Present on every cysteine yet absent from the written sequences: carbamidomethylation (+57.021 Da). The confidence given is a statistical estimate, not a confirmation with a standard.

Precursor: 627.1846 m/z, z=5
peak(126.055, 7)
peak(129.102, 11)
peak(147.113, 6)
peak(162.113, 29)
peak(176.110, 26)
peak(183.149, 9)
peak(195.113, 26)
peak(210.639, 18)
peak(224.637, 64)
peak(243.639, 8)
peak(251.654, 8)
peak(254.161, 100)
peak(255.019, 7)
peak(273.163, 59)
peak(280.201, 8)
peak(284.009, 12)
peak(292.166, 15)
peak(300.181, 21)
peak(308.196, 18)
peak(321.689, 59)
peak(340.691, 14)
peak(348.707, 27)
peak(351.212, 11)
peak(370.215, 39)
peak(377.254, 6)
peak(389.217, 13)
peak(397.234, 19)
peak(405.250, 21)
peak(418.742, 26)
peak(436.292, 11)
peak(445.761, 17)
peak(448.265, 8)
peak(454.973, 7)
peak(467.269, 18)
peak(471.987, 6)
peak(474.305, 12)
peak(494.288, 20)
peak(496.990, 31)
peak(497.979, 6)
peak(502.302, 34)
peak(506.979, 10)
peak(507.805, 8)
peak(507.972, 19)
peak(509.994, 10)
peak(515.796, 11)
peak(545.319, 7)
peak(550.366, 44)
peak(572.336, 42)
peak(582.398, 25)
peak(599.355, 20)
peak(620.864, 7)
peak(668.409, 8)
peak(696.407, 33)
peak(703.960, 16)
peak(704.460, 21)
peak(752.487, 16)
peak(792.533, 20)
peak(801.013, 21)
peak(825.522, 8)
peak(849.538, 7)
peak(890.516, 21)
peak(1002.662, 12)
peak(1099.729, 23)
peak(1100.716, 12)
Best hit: RPPPPPPPPPLPPPPPPPPLPPLPLPPLKK
Probability: 99%
Precursor error: +1.2 ppm
Intensity explained: 67%
Protein: Tumor necrosis factor ligand superfamily member 6 (FASLG, P48023)
Protein positions: 44-73
Organism: Homo sapiens
Measured neutral mass: 3130.887 Da
Peaks accounted for: 254.161 -> b2; 224.637 -> b4++; 273.163 -> b5++; 321.689 -> b6++; 550.366 -> y10++; 572.336 -> b11++; 370.215 -> b7++; 502.302 -> int. PPPPL; 195.113 -> int. PP; 418.742 -> b8++; 176.110 -> b3++; 582.398 -> y5; 1099.729 -> y10; 704.460 -> y13++ iso1; 405.250 -> int. PPPL; 801.013 -> y15++; 792.533 -> y7; 599.355 -> int. PPPPPL; 467.269 -> b9++; 308.196 -> int. PPL; 703.960 -> y13++; 752.487 -> y14++; 292.166 -> int. PPP; 389.217 -> int. PPPP; 1002.662 -> y9; 351.212 -> b3; 515.796 -> b10++; 129.102 -> y1-H2O; 436.292 -> int. PPLK; 448.265 -> b4; 620.864 -> b12++; 849.538 -> y16++; 545.319 -> b5; 147.113 -> y1

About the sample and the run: Sample source (organism): Homo sapiens. The protein sample was treated with trypsin for digestion. Frag. method: HCD.